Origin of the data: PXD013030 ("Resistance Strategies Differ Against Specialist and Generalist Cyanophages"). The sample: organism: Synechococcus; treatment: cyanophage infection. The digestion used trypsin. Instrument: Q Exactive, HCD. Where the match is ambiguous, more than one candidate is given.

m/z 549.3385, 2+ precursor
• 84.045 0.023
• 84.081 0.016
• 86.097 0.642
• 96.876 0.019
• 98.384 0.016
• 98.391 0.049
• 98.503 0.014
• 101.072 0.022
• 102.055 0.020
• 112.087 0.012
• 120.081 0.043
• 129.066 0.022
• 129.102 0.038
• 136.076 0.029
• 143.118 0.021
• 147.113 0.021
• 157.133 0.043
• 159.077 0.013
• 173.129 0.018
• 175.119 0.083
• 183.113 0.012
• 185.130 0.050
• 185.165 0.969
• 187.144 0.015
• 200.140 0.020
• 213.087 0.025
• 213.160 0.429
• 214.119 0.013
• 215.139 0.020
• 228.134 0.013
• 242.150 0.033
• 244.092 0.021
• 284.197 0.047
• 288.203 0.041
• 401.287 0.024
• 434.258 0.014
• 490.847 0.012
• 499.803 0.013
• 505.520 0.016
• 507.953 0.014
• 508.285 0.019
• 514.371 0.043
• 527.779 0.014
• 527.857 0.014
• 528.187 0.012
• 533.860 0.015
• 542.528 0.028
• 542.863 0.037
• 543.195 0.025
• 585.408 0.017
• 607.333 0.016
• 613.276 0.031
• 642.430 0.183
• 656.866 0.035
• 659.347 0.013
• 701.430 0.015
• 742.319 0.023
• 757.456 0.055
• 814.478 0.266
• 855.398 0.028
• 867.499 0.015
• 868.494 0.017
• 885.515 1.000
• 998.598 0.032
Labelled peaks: 175.12 y1, 288.20 y2, 401.29 y3, 514.37 y4, 585.41 y5, 642.43 y6, 757.46 y7, 814.48 y8, 885.52 y9, 998.60 y10, 499.80 y10^2, 213.16 b2, 284.20 b3, 867.50 y9-H2O, 868.49 y9-NH3, 434.26 y9-H2O^2, 185.17 a2, 101.07 AG-CO internal, 129.07 AG internal, 157.13 IA-CO internal, 185.13 IA internal, 242.15 IAG internal, 244.09 AGD internal, 86.10 imm(L/I), 112.09 imm(R-NH3)
Leading candidate: VIAGDGALLLR
Confidence in the match: 0.99
Chemical formula: C49H88N14O14
Theoretical neutral mass: 1096.6604 Da
Mass error: +1.8 ppm
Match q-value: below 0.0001